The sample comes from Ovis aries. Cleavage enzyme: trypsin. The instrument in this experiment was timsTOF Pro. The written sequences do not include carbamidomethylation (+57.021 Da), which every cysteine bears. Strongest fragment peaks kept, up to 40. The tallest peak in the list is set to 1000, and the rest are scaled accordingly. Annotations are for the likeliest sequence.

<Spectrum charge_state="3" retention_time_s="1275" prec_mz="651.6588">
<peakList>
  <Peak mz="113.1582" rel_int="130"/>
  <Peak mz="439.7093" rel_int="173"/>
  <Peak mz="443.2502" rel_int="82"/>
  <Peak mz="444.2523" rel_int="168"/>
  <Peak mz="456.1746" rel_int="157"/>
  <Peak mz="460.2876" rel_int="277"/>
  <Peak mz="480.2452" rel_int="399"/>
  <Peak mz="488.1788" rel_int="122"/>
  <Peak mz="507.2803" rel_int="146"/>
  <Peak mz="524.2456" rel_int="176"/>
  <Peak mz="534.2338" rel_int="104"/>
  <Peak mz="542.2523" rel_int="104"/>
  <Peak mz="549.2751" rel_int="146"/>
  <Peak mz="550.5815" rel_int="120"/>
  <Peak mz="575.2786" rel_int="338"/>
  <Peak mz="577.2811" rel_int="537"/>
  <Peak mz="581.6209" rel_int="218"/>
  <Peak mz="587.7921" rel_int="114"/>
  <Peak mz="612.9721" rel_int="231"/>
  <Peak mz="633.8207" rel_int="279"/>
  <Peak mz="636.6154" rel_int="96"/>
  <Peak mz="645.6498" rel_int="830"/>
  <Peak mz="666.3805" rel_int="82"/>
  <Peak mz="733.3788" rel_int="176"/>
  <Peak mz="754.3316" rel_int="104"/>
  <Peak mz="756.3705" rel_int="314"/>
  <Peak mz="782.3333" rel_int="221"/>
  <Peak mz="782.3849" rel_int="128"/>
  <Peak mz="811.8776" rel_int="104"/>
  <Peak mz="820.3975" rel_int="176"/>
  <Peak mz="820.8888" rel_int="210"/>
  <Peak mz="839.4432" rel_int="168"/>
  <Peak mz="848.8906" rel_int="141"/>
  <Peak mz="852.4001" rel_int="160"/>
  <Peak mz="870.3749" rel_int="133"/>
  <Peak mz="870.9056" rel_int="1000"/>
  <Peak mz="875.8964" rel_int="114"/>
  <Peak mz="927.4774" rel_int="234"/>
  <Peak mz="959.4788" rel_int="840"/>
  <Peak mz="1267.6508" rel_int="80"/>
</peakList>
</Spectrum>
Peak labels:
870.9056,y16++
959.4788,y9
645.6498,prec-H2O+++
577.2811,y11++
480.2452,y9++
633.8207,y12++
460.2876,y4
733.3788,y7
820.3975,y15++
782.3849,b7-H2O
811.8776,y15-NH3++
443.2502,b4
Proposed peptides: {"VLTEEDIGHPETGDAITR": "90%"}
PTMs: none
Elemental formula: C82H133N23O32
Explained intensity: 52%
Observed mass: 1951.955 Da
Order not shown by the fragments: V1-L2, E5-D6, G8-H9, P10-E11, T12-D14, A15-R18